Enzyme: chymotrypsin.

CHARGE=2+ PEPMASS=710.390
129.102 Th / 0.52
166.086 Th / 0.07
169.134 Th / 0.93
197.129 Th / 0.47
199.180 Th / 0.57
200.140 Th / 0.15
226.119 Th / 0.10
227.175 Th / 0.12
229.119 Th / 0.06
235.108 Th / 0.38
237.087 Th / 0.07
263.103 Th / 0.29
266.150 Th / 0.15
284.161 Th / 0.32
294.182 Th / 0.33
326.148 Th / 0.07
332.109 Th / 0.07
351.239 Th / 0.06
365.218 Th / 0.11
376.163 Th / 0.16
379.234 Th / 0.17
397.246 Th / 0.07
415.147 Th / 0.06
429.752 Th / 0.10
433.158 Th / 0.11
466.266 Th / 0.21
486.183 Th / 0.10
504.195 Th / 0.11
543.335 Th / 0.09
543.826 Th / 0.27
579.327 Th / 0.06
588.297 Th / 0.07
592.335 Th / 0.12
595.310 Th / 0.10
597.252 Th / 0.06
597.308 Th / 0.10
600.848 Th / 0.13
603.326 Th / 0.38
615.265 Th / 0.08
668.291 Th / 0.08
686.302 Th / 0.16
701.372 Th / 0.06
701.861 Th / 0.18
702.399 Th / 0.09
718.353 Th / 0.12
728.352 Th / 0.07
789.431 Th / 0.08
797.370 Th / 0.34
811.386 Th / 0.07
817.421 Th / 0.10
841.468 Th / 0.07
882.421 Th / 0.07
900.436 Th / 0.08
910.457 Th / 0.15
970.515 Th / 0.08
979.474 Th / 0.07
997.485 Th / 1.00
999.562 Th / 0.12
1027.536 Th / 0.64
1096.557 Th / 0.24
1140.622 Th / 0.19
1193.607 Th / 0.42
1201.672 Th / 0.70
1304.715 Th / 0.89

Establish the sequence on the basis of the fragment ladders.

Precursor (2+) at m/z 710.390: neutral mass 1418.765 Da.

We read the y series from the C-terminus, starting from water plus a proton (19.018):
y1 166.086: +147.068 = F
y2 294.182: +128.096 = K
y3 365.218: +71.036 = A
y4 466.266: +101.048 = T
y5 595.310: +129.044 = E
y7 797.370: +202.060 = maybe A + M, or D + S; order not shown
y8 910.457: +113.087 = L/I
y9 997.485: +87.028 = S
y10 1096.557: +99.072 = V
y11 1193.607: +97.050 = P
Gap from the last y ion to MH+: 226.17 = tentatively L/I + L/I

That gives {226.17}PVSL{202.060}ETAKF; these steps do not settle the rest. Each L may be isoleucine.

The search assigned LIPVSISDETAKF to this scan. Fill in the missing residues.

226.17 Da is LI, whose residues add up to 226.168.
202.060 Da is SD, whose residues add up to 202.059.
Its calculated mass is 1418.766 Da, and the precursor gives 1418.765.

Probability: 0.99
Explained peaks: {"y1": 166.086, "a2": 199.180, "b2": 227.175, "internal-PVS-H2O": 266.150, "internal-PVS": 284.161, "y2": 294.182, "internal-SDE": 332.109, "y3": 365.218, "internal-IPVS": 397.246, "internal-SDET": 433.158, "y4": 466.266, "y11-H2O++": 588.297, "y5": 595.310, "y11++": 597.308, "y7": 797.370, "y8": 910.457, "y9-H2O": 979.474, "y9": 997.485, "y10": 1096.557, "y11": 1193.607}